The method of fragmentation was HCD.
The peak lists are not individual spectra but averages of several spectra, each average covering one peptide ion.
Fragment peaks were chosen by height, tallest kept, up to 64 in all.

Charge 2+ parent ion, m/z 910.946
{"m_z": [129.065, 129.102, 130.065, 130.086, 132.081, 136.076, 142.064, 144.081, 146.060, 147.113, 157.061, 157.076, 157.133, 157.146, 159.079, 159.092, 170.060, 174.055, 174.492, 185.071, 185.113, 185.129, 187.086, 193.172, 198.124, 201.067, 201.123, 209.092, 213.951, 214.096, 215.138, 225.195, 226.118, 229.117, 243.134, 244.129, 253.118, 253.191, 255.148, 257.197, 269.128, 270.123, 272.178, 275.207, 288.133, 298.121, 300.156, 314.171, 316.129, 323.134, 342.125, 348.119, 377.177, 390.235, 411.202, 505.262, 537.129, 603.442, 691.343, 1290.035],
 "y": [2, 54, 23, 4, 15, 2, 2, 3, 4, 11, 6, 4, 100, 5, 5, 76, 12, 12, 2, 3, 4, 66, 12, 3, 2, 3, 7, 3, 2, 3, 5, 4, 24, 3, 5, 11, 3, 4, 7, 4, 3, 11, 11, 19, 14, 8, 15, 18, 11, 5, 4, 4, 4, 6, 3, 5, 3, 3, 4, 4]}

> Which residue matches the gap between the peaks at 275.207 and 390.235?
A residue mass of 115.027, that of aspartate (D), matches the observed gap of 115.028.

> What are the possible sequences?
* ALEW[Oxidation]LADIW[Oxidation]WDDKK, very likely, 95%

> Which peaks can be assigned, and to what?
- 147.113: y1
- 275.207: y2
- 390.235: y3
- 505.262: y4
- 691.343: y5
- 185.129: b2
- 314.171: b3
- 129.102: y1-H2O
- 130.086: y1-NH3
- 257.197: y2-H2O
- 157.133: a2
- 201.123: DI-CO internal
- 215.138: LE-CO internal
- 229.117: DI internal
- 243.134: LE internal
- 244.129: DK internal
- 300.156: LAD internal
- 159.092: W immonium